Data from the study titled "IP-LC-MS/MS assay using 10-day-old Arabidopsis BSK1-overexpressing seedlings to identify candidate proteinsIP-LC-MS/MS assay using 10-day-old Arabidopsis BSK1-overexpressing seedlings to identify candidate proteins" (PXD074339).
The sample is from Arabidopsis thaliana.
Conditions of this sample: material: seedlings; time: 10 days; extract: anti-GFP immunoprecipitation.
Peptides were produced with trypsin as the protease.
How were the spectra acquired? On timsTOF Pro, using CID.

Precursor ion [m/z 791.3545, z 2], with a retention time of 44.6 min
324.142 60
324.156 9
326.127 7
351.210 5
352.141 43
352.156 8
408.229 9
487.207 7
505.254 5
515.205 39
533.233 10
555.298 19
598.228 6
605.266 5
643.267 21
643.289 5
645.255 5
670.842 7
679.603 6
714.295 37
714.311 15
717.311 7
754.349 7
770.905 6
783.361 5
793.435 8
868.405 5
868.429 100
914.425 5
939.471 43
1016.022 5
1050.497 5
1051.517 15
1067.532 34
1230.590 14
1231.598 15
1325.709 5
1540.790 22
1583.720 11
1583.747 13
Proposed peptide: (cam)-MYYQAPSEFGFGK
How sure: leaning, 70%
Not ruled out: M(cam)YYQAPSEFGFGK (doubtful, 5%)
The fragments leave the site open.
Identified fragments for the leading candidate: 868.43: y8, 324.14: a2, 352.14: b2, 939.47: y9, 515.21: b3, 714.30: b5, 1067.53: y10, 643.27: b4, 555.30: y5, 1231.60: y11 isotope, 1230.59: y11, 408.23: y4, 754.35: y7-NH3, 487.21: a3, 351.21: y3, 1050.50: y10-NH3